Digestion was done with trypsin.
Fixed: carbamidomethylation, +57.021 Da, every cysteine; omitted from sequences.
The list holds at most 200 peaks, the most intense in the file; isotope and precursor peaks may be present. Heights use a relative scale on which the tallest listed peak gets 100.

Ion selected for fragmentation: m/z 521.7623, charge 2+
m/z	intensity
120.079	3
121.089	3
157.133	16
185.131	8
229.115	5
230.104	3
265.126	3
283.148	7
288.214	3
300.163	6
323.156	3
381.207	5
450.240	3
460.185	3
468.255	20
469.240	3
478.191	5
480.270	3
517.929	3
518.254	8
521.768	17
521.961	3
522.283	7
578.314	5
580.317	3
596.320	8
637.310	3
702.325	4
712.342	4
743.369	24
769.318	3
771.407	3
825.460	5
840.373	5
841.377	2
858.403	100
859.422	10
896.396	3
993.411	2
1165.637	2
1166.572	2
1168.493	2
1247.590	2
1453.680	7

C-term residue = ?
K, lysine.

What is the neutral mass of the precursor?
The m/z less the proton mass (1.00728), all multiplied by 2, is 1041.510 Da.

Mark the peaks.
y_7 (858.40), y_6 (743.37), y_4 (468.26), parent 2+ (521.77), a_2 (157.13), y_5 (596.32), b_2 (185.13), b_3 (300.16), y_3 (381.21), internal DFQS (478.19), y_5-H2O (578.31), y_7-H2O (840.37), imm(F) (120.08), y_4-H2O (450.24), b_8 (896.40), y_7-H2O iso1 (841.38)

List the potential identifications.
ALDFQSYAK
Reliability: very strong, 99%
Competing matches: none

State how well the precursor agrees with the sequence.
Calculated m/z: 521.7638; error: -2.9 ppm.

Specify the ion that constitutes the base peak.
The signal at m/z 858.403 is annotated y_7: the last 7 residues (DFQSYAK), charge 1+.

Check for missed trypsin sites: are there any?
No missed sites.